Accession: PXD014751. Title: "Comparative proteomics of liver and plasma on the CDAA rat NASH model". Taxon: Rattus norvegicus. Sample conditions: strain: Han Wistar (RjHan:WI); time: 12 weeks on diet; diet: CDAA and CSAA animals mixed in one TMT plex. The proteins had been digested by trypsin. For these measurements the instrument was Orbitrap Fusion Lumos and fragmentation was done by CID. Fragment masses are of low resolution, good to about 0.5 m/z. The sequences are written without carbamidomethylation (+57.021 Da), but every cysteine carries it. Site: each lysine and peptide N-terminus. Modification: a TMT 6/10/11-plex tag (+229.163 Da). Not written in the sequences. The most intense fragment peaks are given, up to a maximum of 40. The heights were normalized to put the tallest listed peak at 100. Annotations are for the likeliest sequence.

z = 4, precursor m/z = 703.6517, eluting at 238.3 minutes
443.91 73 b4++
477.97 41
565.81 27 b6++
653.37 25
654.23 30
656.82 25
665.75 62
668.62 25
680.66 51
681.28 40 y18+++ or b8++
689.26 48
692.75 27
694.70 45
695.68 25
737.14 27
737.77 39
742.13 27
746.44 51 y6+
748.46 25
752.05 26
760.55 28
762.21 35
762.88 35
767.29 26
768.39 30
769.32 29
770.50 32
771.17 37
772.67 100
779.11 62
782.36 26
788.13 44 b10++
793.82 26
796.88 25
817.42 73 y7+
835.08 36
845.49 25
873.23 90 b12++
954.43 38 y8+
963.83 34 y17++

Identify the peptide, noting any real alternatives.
{"KLADMLTEITLGLHACLQLGR": "firm"}